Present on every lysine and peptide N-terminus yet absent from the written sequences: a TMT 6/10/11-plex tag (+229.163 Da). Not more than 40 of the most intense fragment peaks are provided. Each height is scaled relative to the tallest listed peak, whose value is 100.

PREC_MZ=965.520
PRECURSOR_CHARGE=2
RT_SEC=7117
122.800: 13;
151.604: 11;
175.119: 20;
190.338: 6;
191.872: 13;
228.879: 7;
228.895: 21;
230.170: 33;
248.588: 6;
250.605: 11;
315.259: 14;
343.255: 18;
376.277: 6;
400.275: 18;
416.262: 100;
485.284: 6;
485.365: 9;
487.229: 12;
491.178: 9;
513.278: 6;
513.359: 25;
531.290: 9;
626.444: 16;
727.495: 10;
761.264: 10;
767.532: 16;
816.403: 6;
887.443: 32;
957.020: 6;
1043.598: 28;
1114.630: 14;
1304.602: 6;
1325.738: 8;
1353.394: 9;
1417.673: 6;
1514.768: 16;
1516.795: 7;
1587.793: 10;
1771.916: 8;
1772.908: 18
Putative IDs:
- IGILTSGGDAPGMN[Deamidated]AAVR (0.99)
PTMs: deamidation on N14 | Formula: C79[13C]4H141N22[15N]O27S | Calculated mass: 1929.0193 Da | Matched intensity: 65% | Bonds covered: 10 of 17 | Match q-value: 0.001 | From protein: ATP-dependent 6-phosphofructokinase (pfkA, A0A0E3CQC0) | Residues: 4-21 | Order taken from the database: S6-D9, P11-M13, A15-V17
Ions assigned:
* 416.262 = y(4)
* 230.170 = tag ion
* 887.443 = y(9)
* 1043.598 = b(9)
* 513.359 = b(3)
* 175.119 = y(1)
* 343.255 = b(1)
* 400.275 = b(2)
* 1514.768 = b(14)
* 626.444 = b(4)
* 315.259 = a(1)
* 1114.630 = b(10)
* 1587.793 = y(17)
* 727.495 = b(5)
* 485.365 = a(3)
* 531.290 = y(5)
* 1417.673 = y(15)
* 816.403 = y(8)
* 1304.602 = y(14)

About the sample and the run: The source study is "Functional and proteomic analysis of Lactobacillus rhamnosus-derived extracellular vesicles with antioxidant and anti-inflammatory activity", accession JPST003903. The sample was sourced from Lacticaseibacillus rhamnosus. The sample: strain: BS-Pro-8 (KCTC 15876BP); material: bacterial vesicles (extracellular vesicles and cell-derived vesicles, pooled); method: TMT 6-plex, nano-LC C18, Orbitrap Exploris 480; tmt channels: extracellular vesicles and cell-derived vesicles. The proteins underwent trypsin digestion. MS2 fragmentation method: HCD.